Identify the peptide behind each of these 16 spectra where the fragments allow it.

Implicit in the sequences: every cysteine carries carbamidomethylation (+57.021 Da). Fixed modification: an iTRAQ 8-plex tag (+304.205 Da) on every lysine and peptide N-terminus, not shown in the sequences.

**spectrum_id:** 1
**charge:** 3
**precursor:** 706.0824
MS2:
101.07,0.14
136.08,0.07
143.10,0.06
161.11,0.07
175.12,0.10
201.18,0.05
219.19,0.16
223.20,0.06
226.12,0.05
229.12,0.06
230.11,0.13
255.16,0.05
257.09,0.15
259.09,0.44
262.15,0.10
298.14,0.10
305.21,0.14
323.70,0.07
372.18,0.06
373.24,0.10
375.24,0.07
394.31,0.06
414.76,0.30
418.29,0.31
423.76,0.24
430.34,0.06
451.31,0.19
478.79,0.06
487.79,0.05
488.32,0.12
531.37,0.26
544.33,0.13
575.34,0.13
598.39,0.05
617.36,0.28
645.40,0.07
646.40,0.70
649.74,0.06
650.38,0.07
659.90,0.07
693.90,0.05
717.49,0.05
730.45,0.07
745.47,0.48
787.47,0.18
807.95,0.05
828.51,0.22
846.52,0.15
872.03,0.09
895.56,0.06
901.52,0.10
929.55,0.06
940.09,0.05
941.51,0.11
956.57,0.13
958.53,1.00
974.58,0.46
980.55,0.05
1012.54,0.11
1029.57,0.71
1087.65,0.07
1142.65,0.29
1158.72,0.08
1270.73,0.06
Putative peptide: LIDVTQLAGNGIELLSR (prob. 99%)
Chemical formula: C86[13C]7H162N25[15N]O29
Fragment matches: imm(Q) at 101.07; y1 at 175.12; internal ID at 229.12; internal TQ at 230.11; y2 at 262.15; y3 at 375.24; b1 at 418.29; y4 at 488.32; b2 at 531.37; y5 at 617.36; b3 at 646.40; y6 at 730.45; b4 at 745.47; y7 at 787.47; b5-H2O at 828.51; b5 at 846.52; y8 at 901.52; y9-NH3 at 941.51; b6-H2O at 956.57; y9 at 958.53; b6 at 974.58; y10-NH3 at 1012.54; y10 at 1029.57; b7 at 1087.65; y11 at 1142.65; b8 at 1158.72; y12 at 1270.73

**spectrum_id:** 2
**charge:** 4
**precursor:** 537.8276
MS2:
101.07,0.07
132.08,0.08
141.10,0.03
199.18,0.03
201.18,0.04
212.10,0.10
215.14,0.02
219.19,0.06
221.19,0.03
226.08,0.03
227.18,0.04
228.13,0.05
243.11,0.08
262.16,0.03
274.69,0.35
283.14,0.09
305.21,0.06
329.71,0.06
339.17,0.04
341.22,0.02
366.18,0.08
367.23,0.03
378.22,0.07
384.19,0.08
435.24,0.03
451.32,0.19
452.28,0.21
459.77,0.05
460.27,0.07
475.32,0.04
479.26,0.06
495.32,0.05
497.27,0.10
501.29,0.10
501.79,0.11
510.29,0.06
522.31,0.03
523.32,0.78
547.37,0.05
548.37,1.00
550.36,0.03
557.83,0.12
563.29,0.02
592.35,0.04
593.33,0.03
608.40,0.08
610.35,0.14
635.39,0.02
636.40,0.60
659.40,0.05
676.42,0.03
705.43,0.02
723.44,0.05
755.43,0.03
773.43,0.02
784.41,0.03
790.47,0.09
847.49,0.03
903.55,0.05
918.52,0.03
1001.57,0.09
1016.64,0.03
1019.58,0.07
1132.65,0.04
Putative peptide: FALPNATILLNQPK (prob. 99%)
Chemical formula: C86[13C]14H166N24[15N]2O25
Fragment matches: imm(Q) at 101.07; internal IL-CO at 199.18; internal PN at 212.10; internal TI at 215.14; internal IL at 227.18; internal LN at 228.13; internal NQ at 243.11; y2++ at 274.69; internal PNA at 283.14; cleaved tag at 305.21; internal LLN at 341.22; internal PNAT at 384.19; y1 at 451.32; b1 at 452.28; a2 at 495.32; internal PNATI at 497.27; b2 at 523.32; y2 at 548.37; a3 at 608.40; internal PNATIL at 610.35; b3 at 636.40; y3-NH3 at 659.40; y3 at 676.42; y4-NH3 at 773.43; y4 at 790.47; b5 at 847.49; y5 at 903.55; b6 at 918.52; b7-H2O at 1001.57; y6 at 1016.64; b7 at 1019.58; b8 at 1132.65

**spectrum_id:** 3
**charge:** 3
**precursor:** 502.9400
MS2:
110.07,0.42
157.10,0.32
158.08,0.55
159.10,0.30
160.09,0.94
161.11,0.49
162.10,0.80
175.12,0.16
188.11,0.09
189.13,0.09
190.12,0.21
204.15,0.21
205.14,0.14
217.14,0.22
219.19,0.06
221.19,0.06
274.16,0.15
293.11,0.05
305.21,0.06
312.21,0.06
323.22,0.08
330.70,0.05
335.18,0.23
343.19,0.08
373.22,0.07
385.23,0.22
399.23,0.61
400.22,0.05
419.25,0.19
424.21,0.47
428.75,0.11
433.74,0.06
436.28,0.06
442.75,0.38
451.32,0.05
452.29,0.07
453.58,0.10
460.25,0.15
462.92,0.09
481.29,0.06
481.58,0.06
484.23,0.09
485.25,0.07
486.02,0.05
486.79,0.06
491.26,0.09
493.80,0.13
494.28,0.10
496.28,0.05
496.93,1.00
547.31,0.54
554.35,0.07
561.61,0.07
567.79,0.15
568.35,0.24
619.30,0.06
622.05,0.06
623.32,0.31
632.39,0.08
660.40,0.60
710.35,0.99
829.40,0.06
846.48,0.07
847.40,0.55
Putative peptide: NQLHSYSPTR (prob. 99%)
Chemical formula: C58[13C]7H103N20[15N]O20
Fragment matches: imm(H) at 110.07; y1 at 175.12; cleaved tag at 305.21; y3 at 373.22; b4++ at 399.23; b1 at 419.25; y7++ at 424.21; b5-H2O++ at 433.74; b5++ at 442.75; y4 at 460.25; p-H2O+++ at 496.93; b2 at 547.31; b7++ at 567.79; y5 at 623.32; a3 at 632.39; b3 at 660.40; y6 at 710.35; y7-H2O at 829.40; y7 at 847.40

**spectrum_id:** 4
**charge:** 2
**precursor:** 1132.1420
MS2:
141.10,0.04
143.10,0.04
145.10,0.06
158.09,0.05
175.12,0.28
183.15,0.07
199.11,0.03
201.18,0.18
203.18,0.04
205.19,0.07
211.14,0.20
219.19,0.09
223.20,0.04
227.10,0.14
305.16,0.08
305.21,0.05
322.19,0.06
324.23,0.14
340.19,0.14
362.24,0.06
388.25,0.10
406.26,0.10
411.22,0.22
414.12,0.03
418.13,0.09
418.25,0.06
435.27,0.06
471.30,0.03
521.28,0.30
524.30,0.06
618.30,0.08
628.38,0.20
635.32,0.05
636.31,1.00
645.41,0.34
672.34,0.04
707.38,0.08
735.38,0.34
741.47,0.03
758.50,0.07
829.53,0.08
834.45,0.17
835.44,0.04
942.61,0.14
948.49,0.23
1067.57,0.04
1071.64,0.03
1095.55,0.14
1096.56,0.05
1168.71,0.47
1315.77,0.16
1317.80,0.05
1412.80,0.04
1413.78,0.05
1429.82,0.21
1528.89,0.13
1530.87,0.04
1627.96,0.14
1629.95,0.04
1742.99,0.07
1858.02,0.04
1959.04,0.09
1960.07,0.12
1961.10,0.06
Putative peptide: TDDVVNFPEIAIPLLFR (prob. 99%)
Chemical formula: C99[13C]7H167N24[15N]O29
Fragment matches: y1-NH3 at 158.09; y1 at 175.12; internal IP-CO at 183.15; internal PE-CO at 199.11; internal IP at 211.14; internal PE at 227.10; y2-NH3 at 305.16; cleaved tag at 305.21; y2 at 322.19; internal IPL at 324.23; internal PEI at 340.19; b1 at 406.26; internal PEIA at 411.22; y3-NH3 at 418.25; y3 at 435.27; b2 at 521.28; internal PEIAI at 524.30; b3-H2O at 618.30; y5-NH3 at 628.38; b3 at 636.31; y5 at 645.41; a4 at 707.38; b4 at 735.38; y6-NH3 at 741.47; y6 at 758.50; y7 at 829.53; b5 at 834.45; y8 at 942.61; b6 at 948.49; a7 at 1067.57; y9 at 1071.64; b7 at 1095.55; y10 at 1168.71; y11 at 1315.77; y12-NH3 at 1412.80; y12 at 1429.82; y13 at 1528.89; y14 at 1627.96; y15 at 1742.99; y16 at 1858.02

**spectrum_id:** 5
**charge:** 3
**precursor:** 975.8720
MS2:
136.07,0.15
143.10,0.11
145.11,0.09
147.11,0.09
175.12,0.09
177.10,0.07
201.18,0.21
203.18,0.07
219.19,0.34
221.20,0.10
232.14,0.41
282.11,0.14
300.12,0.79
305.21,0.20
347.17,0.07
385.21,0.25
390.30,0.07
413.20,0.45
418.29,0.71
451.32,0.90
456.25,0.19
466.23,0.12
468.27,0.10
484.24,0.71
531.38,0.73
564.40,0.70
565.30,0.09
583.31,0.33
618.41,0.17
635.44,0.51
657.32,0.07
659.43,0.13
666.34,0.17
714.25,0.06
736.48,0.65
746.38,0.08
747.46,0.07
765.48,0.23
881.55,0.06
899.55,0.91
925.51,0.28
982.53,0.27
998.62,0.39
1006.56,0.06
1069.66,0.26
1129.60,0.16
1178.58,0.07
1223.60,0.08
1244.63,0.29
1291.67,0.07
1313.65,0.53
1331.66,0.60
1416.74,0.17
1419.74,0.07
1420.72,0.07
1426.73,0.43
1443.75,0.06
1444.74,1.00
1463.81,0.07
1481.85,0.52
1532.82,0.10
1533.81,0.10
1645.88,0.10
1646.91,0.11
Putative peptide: IISFCGFDSIPSDLAVYTAIK (prob. 99%)
Chemical formula: C121[13C]14H213N29[15N]2O38S
Fragment matches: imm(Y) at 136.07; internal PSD-H2O at 282.11; internal PSD at 300.12; cleaved tag at 305.21; internal SIPS at 385.21; a1 at 390.30; internal DSIP at 413.20; b1 at 418.29; y1 at 451.32; internal PSDLA at 484.24; b2 at 531.38; y2 at 564.40; internal PSDLAV at 583.31; b3 at 618.41; y3 at 635.44; y4 at 736.48; b4 at 765.48; y5 at 899.55; b5 at 925.51; b6 at 982.53; y6 at 998.62; y7 at 1069.66; b7 at 1129.60; b8 at 1244.63; b9-H2O at 1313.65; b9 at 1331.66; a10 at 1416.74; b10-H2O at 1426.73; b10 at 1444.74; y11 at 1481.85

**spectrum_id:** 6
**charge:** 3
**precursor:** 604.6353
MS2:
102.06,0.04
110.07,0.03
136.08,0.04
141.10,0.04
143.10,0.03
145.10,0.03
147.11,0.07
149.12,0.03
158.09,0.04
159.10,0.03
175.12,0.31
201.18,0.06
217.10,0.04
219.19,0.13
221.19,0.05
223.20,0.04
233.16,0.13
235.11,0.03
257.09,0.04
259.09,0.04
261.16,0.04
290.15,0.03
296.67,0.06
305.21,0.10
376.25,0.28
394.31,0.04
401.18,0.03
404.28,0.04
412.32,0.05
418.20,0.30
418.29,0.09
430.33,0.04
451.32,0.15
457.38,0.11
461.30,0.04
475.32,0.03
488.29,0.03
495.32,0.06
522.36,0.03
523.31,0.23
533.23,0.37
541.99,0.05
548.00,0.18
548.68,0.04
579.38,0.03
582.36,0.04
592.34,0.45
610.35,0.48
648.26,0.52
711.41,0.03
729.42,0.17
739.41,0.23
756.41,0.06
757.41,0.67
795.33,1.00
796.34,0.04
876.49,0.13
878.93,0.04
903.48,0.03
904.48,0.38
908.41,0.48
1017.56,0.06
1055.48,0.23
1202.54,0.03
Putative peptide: AFSFFLFDDQDR (prob. 99%)
Chemical formula: C78[13C]7H118N19[15N]O24
Fragment matches: y1-NH3 at 158.09; y1 at 175.12; internal FS-H2O at 217.10; internal FL-CO at 233.16; internal FS at 235.11; internal FL at 261.16; y2 at 290.15; b1 at 376.25; y3-NH3 at 401.18; y3 at 418.20; a2 at 495.32; b2 at 523.31; y4 at 533.23; a3 at 582.36; b3-H2O at 592.34; b3 at 610.35; y5 at 648.26; a4 at 729.42; b4-H2O at 739.41; b4 at 757.41; y6 at 795.33; a5 at 876.49; b5 at 904.48; y7 at 908.41; b6 at 1017.56; y8 at 1055.48; y9 at 1202.54

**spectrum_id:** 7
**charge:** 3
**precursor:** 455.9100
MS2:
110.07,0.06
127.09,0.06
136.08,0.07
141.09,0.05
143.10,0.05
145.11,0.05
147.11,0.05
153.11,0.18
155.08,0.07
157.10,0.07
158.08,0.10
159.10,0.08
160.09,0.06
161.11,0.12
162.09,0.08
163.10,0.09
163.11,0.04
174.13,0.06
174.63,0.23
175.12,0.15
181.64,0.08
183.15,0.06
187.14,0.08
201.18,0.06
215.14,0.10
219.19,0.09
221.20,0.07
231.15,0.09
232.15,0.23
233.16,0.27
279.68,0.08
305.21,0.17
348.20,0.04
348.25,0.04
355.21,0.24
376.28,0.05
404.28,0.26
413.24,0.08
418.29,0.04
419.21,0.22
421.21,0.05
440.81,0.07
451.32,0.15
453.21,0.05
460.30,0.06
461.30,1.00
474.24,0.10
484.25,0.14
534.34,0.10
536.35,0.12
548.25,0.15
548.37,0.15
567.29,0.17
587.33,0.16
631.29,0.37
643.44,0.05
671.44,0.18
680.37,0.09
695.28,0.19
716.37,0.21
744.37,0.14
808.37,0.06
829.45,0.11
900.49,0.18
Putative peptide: VGPLM(ox)EPM(ox)R (prob. 99%)
Chemical formula: C51[13C]7H100N15[15N]O17S2
Fragment matches: y1 at 175.12; cleaved tag at 305.21; y3-CH4SO at 355.21; b1 at 404.28; y3 at 419.21; y7-CH4SO++ at 421.21; y7++ at 453.21; b2 at 461.30; y4-CH4SO at 484.25; y4 at 548.25; y5-CH4SO at 631.29; a4 at 643.44; b4 at 671.44; y5 at 695.28; y6-CH4SO at 744.37; y6 at 808.37

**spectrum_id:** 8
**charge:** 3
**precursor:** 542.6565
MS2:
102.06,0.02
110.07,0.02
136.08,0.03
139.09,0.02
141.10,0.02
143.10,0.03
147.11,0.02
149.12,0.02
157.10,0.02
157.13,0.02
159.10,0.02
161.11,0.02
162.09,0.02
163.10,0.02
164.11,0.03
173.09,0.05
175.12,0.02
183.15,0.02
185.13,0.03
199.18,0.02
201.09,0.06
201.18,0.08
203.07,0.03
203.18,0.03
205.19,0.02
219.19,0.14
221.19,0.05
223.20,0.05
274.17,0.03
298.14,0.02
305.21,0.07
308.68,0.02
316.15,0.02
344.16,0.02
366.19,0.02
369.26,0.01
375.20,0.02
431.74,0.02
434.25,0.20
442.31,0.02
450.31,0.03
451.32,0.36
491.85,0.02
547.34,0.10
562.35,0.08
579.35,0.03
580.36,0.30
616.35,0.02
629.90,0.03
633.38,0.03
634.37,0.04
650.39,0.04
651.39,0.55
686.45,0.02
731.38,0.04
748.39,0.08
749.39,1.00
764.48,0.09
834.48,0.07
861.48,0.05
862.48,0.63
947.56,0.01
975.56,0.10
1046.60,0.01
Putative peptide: ELSDLIAEK (prob. 99%)
Chemical formula: C58[13C]14H124N16[15N]2O23
Fragment matches: imm(E) at 102.06; internal IA-CO at 157.13; internal AE-CO at 173.09; internal IA at 185.13; internal AE at 201.09; internal SD at 203.07; internal LSD-H2O at 298.14; cleaved tag at 305.21; internal LSD at 316.15; b1 at 434.25; y1 at 451.32; b2 at 547.34; y2-H2O at 562.35; y2 at 580.36; b3-H2O at 616.35; y3-H2O at 633.38; b3 at 634.37; y3 at 651.39; b4-H2O at 731.38; b4 at 749.39; y4 at 764.48; a5 at 834.48; b5 at 862.48; b6 at 975.56; b7 at 1046.60

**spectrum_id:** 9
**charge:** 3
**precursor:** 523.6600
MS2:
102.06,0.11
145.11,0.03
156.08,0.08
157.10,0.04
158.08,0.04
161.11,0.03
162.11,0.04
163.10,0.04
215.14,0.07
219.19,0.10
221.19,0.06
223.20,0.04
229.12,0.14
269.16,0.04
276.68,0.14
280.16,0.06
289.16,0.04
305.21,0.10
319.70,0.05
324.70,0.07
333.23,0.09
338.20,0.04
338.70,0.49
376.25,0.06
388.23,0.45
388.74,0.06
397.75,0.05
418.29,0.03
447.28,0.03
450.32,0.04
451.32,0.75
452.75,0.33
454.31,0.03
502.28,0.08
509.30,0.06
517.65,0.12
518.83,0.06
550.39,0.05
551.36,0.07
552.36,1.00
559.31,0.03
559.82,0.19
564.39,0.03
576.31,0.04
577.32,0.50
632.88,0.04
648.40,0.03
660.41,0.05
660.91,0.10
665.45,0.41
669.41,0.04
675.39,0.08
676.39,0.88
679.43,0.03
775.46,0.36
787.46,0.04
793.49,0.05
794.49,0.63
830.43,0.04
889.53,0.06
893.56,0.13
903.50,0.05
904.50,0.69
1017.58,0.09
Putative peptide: ASNVVEITK (prob. 90%)
Chemical formula: C55[13C]14H121N17[15N]2O21
Fragment matches: imm(E) at 102.06; internal IT at 215.14; internal VE at 229.12; y2++ at 276.68; cleaved tag at 305.21; y3++ at 333.23; b1 at 376.25; y4-H2O++ at 388.74; y4++ at 397.75; y5++ at 447.28; y1 at 451.32; p-H2O+++ at 517.65; y2 at 552.36; b3-H2O at 559.31; b3 at 577.32; a4 at 648.40; y3 at 665.45; b4 at 676.39; b5 at 775.46; y4 at 794.49; y5 at 893.56; b6 at 904.50; b7 at 1017.58

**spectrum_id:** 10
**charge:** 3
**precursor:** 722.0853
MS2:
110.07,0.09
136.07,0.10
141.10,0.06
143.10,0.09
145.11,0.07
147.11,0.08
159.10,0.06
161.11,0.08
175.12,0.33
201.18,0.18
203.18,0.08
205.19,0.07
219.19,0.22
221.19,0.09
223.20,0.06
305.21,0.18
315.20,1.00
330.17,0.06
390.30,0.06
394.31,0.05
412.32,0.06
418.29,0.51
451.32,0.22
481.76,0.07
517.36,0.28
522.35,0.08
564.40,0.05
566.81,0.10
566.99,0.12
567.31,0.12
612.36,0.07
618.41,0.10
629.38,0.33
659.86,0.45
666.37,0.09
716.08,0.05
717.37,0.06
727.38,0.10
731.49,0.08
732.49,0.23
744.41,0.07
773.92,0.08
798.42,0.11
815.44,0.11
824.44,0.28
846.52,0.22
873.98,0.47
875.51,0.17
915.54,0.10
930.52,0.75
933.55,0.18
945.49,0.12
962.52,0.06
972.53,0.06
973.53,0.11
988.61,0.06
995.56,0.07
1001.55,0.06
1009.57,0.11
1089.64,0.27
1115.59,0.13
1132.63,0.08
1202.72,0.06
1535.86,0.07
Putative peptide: LVTLDSVGLFADGAAVRR (prob. 99%)
Chemical formula: C89[13C]7H162N27[15N]O28
Fragment matches: y1 at 175.12; y6++ at 315.20; internal TLD at 330.17; a1 at 390.30; b1 at 418.29; y9++ at 481.76; b2 at 517.36; y11++ at 566.81; y11++ 13C at 567.31; y6-NH3 at 612.36; b3 at 618.41; y6 at 629.38; y13++ at 659.86; p-H2O+++ at 716.08; y14++ at 717.37; y7-NH3 at 727.38; b4 at 731.49; y7 at 744.41; y15++ at 773.92; y8-NH3 at 798.42; y8 at 815.44; y16++ at 824.44; b5 at 846.52; y17++ at 873.98; b6-H2O at 915.54; b6 at 933.55; y9-NH3 at 945.49; y9 at 962.52; b17++ at 995.56; b8 at 1089.64; y11-NH3 at 1115.59; y11 at 1132.63; b9 at 1202.72; b12 at 1535.86

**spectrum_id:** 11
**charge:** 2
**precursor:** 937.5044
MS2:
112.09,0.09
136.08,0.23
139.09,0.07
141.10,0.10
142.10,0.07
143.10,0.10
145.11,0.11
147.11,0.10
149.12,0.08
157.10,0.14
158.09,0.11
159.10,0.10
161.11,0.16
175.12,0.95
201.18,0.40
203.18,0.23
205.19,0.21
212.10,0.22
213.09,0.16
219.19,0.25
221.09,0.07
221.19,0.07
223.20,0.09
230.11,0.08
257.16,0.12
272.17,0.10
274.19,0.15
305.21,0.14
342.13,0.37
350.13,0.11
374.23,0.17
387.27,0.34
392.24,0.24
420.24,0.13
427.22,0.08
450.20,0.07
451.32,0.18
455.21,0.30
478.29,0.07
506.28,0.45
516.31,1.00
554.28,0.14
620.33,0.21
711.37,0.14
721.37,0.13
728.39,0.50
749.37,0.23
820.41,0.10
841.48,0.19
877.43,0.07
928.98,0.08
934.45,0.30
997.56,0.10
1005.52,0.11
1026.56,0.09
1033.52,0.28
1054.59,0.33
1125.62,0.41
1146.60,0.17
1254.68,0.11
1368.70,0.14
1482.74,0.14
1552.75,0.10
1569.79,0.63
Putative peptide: SNNEAGGVLPDELVR (prob. 99%)
Chemical formula: C72[13C]7H132N23[15N]O28
Fragment matches: imm(R-NH3) at 112.09; internal GV at 157.10; y1-NH3 at 158.09; y1 at 175.12; internal PD at 213.09; y2-NH3 at 257.16; y2 at 274.19; internal PDE at 342.13; y3 at 387.27; b1 at 392.24; internal LPDE at 455.21; a2 at 478.29; b2 at 506.28; y4 at 516.31; internal PDELV at 554.28; b3 at 620.33; y6-NH3 at 711.37; y6 at 728.39; b4 at 749.37; b5 at 820.41; y7 at 841.48; b6 at 877.43; p-NH3++ at 928.98; b7 at 934.45; y9 at 997.56; a8 at 1005.52; b8 at 1033.52; y10 at 1054.59; y11 at 1125.62; b9 at 1146.60; y12 at 1254.68; y13 at 1368.70; y14 at 1482.74

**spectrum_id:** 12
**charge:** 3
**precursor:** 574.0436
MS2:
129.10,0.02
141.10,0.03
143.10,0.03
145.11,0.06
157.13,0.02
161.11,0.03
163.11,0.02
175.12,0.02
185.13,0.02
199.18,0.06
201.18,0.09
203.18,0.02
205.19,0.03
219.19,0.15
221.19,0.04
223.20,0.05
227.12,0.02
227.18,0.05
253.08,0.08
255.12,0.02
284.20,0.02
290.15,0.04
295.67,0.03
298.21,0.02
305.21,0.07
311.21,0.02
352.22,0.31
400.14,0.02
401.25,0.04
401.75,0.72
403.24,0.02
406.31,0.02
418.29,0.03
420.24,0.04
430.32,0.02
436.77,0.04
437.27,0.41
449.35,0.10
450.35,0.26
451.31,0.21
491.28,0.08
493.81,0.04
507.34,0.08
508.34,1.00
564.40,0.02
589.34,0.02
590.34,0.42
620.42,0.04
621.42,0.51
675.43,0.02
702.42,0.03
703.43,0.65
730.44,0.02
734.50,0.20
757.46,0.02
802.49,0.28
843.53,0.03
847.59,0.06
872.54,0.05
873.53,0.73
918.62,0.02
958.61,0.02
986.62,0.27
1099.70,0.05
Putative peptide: DAVIVAILLGK (prob. 99%)
Chemical formula: C66[13C]14H142N18[15N]2O20
Fragment matches: internal AI-CO at 157.13; internal AI at 185.13; internal IL-CO at 199.18; internal IL at 227.18; internal AVI at 284.20; cleaved tag at 305.21; y3++ at 311.21; b1 at 420.24; y1 at 451.31; b2 at 491.28; y2 at 508.34; b3 at 590.34; y3 at 621.42; a4 at 675.43; b4 at 703.43; y4 at 734.50; b5 at 802.49; y5 at 847.59; b6 at 873.53; y6 at 918.62; a7 at 958.61; b7 at 986.62; b8 at 1099.70

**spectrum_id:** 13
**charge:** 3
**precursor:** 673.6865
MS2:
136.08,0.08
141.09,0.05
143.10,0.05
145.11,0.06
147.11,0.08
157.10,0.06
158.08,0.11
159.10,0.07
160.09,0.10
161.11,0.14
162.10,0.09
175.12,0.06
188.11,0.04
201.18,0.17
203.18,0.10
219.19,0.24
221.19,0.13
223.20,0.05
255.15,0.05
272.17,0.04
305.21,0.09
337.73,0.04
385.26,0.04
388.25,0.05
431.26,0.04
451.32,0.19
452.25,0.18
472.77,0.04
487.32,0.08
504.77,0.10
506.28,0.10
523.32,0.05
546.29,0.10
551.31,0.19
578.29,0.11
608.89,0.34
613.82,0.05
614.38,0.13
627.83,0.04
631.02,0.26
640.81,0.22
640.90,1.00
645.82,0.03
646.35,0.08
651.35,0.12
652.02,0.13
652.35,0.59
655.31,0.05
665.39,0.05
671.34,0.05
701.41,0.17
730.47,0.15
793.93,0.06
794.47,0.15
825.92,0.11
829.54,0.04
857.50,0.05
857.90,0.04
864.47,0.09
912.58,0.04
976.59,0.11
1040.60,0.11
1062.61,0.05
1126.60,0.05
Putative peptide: RVAETM(ox)M(ox)YSYK (prob. 90%)
Chemical formula: C74[13C]14H143N21[15N]2O26S2
Fragment matches: imm(Y) at 136.08; cleaved tag at 305.21; b5++ at 431.26; y1 at 451.32; b6++ at 504.77; b7++ at 578.29; y2 at 614.38; p-CH4SO+++ at 652.35; y3 at 701.41; y4 at 864.47

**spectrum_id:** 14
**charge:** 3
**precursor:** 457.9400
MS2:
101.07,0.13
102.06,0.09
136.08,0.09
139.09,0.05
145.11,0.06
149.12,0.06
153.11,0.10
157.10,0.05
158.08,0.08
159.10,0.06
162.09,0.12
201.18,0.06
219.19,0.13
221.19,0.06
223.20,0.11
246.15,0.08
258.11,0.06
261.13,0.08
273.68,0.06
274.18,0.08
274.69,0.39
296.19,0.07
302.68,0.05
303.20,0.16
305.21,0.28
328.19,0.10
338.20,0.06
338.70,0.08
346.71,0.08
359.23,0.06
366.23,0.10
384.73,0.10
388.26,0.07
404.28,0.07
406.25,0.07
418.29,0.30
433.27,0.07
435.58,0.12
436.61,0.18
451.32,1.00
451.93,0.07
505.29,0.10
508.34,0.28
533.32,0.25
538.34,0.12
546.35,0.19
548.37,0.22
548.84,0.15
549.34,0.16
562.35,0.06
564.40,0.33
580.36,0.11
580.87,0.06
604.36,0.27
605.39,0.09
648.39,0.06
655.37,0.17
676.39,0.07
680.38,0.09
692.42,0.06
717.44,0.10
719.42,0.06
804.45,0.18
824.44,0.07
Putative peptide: VEFSGPK (prob. 75%)
Fragment matches: imm(E) at 102.06; y2++ at 274.69; y3++ at 303.20; cleaved tag at 305.21; y4-NH3++ at 338.20; y4++ at 346.71; b1 at 404.28; y1 at 451.32; p-H2O+++ at 451.93; b2 at 533.32; y2 at 548.37; y3 at 605.39; b3 at 680.38; y4 at 692.42; b5 at 824.44

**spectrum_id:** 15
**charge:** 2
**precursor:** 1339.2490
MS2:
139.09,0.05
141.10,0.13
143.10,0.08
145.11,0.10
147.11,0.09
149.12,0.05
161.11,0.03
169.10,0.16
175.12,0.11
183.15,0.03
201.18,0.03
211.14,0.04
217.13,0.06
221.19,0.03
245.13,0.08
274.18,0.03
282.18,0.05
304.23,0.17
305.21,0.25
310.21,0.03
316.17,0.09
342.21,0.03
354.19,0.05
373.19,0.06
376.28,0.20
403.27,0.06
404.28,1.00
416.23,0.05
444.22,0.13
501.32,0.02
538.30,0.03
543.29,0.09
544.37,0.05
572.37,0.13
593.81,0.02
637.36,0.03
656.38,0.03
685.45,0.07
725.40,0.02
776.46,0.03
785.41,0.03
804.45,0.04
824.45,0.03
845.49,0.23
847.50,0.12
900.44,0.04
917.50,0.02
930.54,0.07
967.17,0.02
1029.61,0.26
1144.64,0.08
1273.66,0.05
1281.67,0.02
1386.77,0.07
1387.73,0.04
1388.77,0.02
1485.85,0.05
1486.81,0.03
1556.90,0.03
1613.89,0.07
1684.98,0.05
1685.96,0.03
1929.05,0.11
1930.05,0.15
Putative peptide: VPALPFAGAVLEDVM(ox)PIVYTVR (prob. 90%)
Chemical formula: C118[13C]7H201N28[15N]O33S
Fragment matches: y1 at 175.12; y2 at 274.18; internal PAL at 282.18; cleaved tag at 305.21; internal PIV at 310.21; internal PFA at 316.17; internal PFAG at 373.19; a1 at 376.28; b1 at 404.28; internal PFAGA at 444.22; b2 at 501.32; y4 at 538.30; internal PFAGAV at 543.29; a3 at 544.37; b3 at 572.37; y5 at 637.36; b4 at 685.45; y7 at 847.50; y15-CH4SO at 1613.89

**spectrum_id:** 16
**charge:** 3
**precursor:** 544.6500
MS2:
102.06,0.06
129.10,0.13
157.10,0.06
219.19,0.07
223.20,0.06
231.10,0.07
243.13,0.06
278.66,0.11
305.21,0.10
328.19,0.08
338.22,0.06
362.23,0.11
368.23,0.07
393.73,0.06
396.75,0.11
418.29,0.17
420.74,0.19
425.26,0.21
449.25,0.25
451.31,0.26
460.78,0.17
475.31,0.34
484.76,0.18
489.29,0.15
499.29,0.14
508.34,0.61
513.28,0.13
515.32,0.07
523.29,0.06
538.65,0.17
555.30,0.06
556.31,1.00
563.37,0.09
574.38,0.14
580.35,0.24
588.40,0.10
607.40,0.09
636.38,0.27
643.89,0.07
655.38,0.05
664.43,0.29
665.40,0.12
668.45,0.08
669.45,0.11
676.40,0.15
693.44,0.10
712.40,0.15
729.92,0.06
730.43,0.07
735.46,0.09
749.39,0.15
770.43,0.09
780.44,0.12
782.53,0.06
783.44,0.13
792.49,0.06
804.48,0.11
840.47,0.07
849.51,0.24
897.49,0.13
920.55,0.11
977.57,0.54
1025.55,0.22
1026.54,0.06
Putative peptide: unknown

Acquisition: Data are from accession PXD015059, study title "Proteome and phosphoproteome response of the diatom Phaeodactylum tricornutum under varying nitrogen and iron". The sample was taken from Phaeodactylum tricornutum. Protein digestion was performed with trypsin. MS/MS acquired on LTQ Orbitrap Velos.